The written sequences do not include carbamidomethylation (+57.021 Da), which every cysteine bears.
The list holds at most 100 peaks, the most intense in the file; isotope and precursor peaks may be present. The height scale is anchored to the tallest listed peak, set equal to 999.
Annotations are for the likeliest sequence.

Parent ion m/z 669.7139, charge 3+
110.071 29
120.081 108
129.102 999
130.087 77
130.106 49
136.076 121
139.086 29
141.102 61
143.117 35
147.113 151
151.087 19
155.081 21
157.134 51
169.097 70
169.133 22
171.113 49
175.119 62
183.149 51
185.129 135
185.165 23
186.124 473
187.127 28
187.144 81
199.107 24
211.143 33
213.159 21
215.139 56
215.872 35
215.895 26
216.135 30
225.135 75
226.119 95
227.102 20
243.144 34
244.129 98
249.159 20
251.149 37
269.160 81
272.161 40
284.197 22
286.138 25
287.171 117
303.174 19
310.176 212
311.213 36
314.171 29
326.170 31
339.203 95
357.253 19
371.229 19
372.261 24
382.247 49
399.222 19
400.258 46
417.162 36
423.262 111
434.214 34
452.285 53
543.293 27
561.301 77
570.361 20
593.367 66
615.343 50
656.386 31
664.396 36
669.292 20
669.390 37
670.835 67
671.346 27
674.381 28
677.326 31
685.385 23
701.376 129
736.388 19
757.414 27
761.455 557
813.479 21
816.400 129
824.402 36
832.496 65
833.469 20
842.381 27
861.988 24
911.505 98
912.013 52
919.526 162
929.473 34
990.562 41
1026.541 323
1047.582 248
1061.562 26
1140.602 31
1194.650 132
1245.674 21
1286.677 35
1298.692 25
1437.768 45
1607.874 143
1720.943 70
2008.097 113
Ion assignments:
ion	m/z
y1 +K	147.11
y2 +Y	310.18
y3 +I	423.26
y5 +GI	593.37
y6 +A	664.40
y7 +P	761.46
y8 +A	832.50
y9 +S	919.53
y10 +A	990.56
y11 +G	1047.58
y12 +F	1194.65
y14 +DK	1437.77
y16 +GI	1607.87
y17 +I	1720.94
y18(2+) +T	911.51
b2 +GK	186.12
b3 +T	287.17
b4 +I	400.26
b6 +GI	570.36
b7 +D	685.39
b8 +K	813.48
b16(2+)	736.39
y1-18	129.10
y1-17	130.09
b2-17	169.10
b3-18	269.16
b4-18	382.25
a4	372.26
internal IG-28	143.12
internal IG	171.11
internal TI-28	187.14
internal TI	215.14
internal DK-28	216.14
internal PAG	226.12
internal DK	244.13
internal TIG	272.16
internal IGI	284.20
internal GID	286.14
internal PAGI	339.20
internal IGID	399.22
internal PAGII	452.29
imm. F	120.08
imm. Y	136.08
y1-18 isotope	130.11
b2 isotope	187.13
y18(2+) isotope	912.01
Suggested sequence: GKTIGIDKFGASAPAGIIYK, probability 0.99
Modifications: none | Calculated mass: 2006.1201 Da | Precursor mass error: -0.1 ppm | Protein match: transketolase (LOC100837200, I1H1V5) | Precursor neutral mass: 2006.120 Da | Residues the ladder does not order: G1-K2, G5-I6

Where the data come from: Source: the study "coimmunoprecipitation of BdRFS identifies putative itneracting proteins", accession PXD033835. Source species: Brachypodium distachyon. Sample conditions: material: leaf; health: healthy; extract: co-immunoprecipitation eluate, in-gel trypsin digest. enzyme=trypsin. Instrument for these spectra: Q Exactive HF. Processing: isotope clusters collapsed and converted to charge 1; other peaks left as measured.